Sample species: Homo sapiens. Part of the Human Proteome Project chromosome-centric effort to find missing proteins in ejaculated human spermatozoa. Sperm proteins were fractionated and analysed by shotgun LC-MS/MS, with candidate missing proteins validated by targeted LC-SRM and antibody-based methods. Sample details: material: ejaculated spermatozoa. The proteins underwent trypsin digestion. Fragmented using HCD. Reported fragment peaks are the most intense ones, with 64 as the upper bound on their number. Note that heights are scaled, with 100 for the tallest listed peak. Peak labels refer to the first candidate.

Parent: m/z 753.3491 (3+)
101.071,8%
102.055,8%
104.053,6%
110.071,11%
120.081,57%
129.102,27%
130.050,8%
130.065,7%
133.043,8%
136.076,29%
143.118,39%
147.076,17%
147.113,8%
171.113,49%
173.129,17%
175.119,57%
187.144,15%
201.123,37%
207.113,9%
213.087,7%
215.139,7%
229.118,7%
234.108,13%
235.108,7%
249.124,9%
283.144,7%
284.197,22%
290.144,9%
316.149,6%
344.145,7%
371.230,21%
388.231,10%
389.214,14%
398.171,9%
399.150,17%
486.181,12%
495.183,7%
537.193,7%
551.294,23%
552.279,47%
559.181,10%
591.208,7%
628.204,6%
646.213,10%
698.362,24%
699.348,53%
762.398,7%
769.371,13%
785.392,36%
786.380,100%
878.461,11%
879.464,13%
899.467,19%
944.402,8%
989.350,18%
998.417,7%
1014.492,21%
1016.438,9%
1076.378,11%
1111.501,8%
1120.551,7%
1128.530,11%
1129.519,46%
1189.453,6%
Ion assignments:
102.055 → imm E
120.081 → imm F
133.043 → imm C(cam)
136.076 → imm Y
143.118 → a2
171.113 → b2
173.129 → int. IS-CO
175.119 → y1
201.123 → int. IS
207.113 → int. SF-CO
213.087 → int. PD
229.118 → int. ID
235.108 → int. SF
284.197 → b3
290.144 → y2
316.149 → int. SID
344.145 → int. IDD
371.230 → b4
389.214 → y3
398.171 → int. SFY
399.150 → int. PDGE
552.279 → y4
559.181 → int. PDGEC[+57.0215]
646.213 → int. PDGEC[+57.0215]S
699.348 → y5
769.371 → b8
786.380 → y6
899.467 → y7
944.402 → y16^2
998.417 → b10-H2O
1014.492 → y8
1016.438 → b10
1111.501 → b11-H2O
1129.519 → b11
Candidate: AVISPDGEC[+57.0215]SIDDLSFYVN[+0.9840]R, 0.99
Molecular formula: C97H148N24O36S | Theoretical neutral mass: 2257.0209 Da | Mass error: +2.0 ppm | Measured neutral mass: 2257.025 Da